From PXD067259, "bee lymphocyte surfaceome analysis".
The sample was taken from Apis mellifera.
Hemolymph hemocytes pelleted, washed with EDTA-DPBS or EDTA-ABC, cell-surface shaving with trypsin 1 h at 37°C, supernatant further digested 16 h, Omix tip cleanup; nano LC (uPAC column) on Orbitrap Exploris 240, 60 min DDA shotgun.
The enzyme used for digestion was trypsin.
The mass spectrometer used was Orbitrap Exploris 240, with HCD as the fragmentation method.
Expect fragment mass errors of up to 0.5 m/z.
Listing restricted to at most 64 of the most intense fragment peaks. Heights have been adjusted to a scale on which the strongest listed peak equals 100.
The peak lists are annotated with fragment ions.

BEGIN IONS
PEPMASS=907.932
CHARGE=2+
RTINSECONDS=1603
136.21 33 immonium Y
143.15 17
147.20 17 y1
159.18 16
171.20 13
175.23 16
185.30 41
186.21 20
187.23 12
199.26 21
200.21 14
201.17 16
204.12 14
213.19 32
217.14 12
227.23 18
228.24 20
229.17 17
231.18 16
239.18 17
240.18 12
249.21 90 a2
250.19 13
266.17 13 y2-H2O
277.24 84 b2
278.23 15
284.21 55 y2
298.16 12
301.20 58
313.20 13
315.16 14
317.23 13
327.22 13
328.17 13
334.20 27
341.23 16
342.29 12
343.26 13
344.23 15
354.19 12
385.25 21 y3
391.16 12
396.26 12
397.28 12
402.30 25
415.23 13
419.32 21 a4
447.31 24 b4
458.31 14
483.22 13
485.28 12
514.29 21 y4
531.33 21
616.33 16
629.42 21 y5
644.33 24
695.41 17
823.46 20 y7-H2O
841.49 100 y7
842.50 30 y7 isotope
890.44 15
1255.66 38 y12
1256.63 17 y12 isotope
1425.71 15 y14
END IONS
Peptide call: IYLGIGGNADPDDETHK
Confidence: 0.99
Alternatives: none
Modified residues: none
Molecular formula: C78H119N21O29
Theoretical neutral mass: 1813.8483 Da
Explained intensity: 43%
Bonds covered: 10 of 16
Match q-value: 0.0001
Organism: Apis mellifera
Measured neutral mass: 1813.849 Da